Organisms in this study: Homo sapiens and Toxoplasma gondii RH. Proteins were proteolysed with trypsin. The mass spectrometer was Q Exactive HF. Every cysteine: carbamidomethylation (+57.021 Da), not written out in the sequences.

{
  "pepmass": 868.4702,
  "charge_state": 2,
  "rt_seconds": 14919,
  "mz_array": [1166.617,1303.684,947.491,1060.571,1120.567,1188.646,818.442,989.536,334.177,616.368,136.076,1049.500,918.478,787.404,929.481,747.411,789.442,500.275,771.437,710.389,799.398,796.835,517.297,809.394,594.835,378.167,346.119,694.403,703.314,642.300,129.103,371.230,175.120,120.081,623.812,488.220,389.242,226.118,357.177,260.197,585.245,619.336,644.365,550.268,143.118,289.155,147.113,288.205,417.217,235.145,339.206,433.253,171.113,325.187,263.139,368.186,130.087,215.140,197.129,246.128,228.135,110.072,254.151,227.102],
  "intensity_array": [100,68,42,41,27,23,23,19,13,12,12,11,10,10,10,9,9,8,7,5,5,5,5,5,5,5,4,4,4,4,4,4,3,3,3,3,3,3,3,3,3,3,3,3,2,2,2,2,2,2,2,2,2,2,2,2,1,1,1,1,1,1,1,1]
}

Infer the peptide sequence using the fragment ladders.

The neutral mass of the precursor (m/z 868.4702, 2+) is 1734.926 Da.

In the y series, reading runs from the C-terminus and begins at water plus a proton (19.018):
y1 147.113: +128.095 = K
y2 260.197: +113.084 = L/I
y3 389.242: +129.045 = E
y4 517.297: +128.055 = Q
y5 616.368: +99.071 = V
y6 747.411: +131.043 = M
y7 818.442: +71.031 = A
y8 947.491: +129.049 = E
y9 1060.571: +113.080 = L/I
y11 1303.684: +243.113 = tentatively D + K, or G + W, order unknown
From the last y ion up to MH+: 432.25 = an unread stretch

b series read N-terminus first; origin at a proton (1.007):
b2 171.113: +170.106 = tentatively A + V, or G + L/I, order unknown
b3 334.177: +163.064 = Y
b4 433.253: +99.076 = V
b(n) 789.442: +356.189 = an unread stretch
b(n) 918.478: +129.036 = E
b(n) 1120.567: +202.089 = tentatively A + M, or T + T, order unknown

From these steps alone: {170.106}YV{243.113}LEAMVQELK. Any L could be I.

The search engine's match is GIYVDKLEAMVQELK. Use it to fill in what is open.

170.106 Da is GI, whose residues add up to 170.106.
243.113 Da is DK, whose residues add up to 243.122.
Calculated mass 1734.923 Da; observed 1734.926 Da.

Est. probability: 0.99
Interpreted peaks: y1 (147.113), y2 (260.197), y3 (389.242), y4 (517.297), y5 (616.368), y6 (747.411), y7 (818.442), y8 (947.491), y9 (1060.571), y10 (1188.646), y10(2+) (594.835), y11 (1303.684), b2 (171.113), b3 (334.177), b4 (433.253), b7 (789.442), b8 (918.478), b9 (989.536), b10 (1120.567), y1-H2O (129.103), y1-NH3 (130.087), y3-H2O (371.230), y4-NH3 (500.275), y8-H2O (929.481), b7-H2O (771.437), a2 (143.118), int(VQ) (228.135), int(YV-CO) (235.145), int(YV) (263.139), int(VQE) (357.177), int(YVD) (378.167), int(MVQE) (488.220), imm. Y (136.076)